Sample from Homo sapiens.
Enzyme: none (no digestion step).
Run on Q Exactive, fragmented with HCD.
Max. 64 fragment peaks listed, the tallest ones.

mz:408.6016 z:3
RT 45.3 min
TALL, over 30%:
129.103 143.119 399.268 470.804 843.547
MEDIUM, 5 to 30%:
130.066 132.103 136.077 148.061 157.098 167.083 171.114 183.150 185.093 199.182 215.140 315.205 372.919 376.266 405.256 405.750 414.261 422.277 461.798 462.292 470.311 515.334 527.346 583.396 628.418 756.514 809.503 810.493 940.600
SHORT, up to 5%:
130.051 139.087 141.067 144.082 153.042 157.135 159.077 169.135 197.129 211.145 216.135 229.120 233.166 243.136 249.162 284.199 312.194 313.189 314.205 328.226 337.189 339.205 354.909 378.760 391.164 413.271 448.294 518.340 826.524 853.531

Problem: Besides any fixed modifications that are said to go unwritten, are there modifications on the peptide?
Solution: No, none.

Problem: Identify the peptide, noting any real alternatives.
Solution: GLLPSKIRINL
Match confidence: secure, 99%
Runners-up: none in contention

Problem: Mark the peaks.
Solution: y1 = 132.10, y4 = 515.33, y5 = 628.42, y6 = 756.51, y6++ = 378.76, y7 = 843.55, y7++ = 422.28, y8 = 940.60, y8++ = 470.80, y8+++ = 314.21, y9++ = 527.35, b2 = 171.11, b3 = 284.20, y2-NH3 = 229.12, y7-NH3 = 826.52, y7-H2O++ = 413.27, y8-H2O++ = 461.80, y8-NH3++ = 462.29, y9-H2O++ = 518.34, a2 = 143.12, int(PS-CO) = 157.10, int(PS-H2O) = 167.08, int(LP-CO) = 183.15, int(PS) = 185.09, int(LP) = 211.15, int(SK) = 216.14, int(PSK) = 313.19